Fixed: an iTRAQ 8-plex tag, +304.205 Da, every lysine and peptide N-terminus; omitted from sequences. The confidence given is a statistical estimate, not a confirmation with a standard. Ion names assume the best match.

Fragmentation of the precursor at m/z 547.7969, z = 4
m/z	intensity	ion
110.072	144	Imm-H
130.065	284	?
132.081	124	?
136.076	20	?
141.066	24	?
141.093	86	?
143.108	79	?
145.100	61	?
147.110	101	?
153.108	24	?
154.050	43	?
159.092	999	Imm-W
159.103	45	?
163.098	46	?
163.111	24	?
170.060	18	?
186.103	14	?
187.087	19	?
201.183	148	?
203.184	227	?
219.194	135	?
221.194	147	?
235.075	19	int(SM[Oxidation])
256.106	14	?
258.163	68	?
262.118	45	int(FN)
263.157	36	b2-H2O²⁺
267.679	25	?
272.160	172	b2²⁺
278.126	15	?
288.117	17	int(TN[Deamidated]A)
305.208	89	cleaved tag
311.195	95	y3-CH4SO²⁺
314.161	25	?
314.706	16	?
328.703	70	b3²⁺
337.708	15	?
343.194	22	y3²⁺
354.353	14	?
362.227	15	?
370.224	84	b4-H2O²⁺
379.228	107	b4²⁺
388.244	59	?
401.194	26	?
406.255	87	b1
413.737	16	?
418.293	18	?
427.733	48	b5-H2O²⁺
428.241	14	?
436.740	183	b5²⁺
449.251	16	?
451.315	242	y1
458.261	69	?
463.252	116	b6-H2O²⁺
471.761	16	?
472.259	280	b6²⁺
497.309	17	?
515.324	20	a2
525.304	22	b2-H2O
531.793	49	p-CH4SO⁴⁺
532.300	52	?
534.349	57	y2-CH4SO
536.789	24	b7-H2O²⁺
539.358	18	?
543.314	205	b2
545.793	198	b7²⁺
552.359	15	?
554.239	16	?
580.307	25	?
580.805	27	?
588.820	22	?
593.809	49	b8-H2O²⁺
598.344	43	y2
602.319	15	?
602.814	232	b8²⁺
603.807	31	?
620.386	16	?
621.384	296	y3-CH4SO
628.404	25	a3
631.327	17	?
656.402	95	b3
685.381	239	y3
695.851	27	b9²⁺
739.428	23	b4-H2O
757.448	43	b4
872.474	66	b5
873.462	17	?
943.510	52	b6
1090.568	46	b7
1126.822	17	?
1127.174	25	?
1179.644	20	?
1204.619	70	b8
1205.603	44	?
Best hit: THITN[Deamidated]AFNWLSM[Oxidation]K
Probability correct: 99%
Other candidates: -
Mass error: -1.0 ppm
Share of listed intensity explained: 65%
Bond coverage: 12 of 12
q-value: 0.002
Neutral mass: 2187.158 Da
Order taken from the database: none

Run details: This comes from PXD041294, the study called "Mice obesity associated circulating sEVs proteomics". Conditions of this sample: organism: Mus musculus; strain: C57BL/6; material: circulating small extracellular vesicles from blood; extract: ultracentrifugation-purified small extracellular vesicles, tryptic peptides; diet: control diet and high fat diet samples mixed (iTRAQ). Enzyme: trypsin. The mass spectrometer was Q Exactive.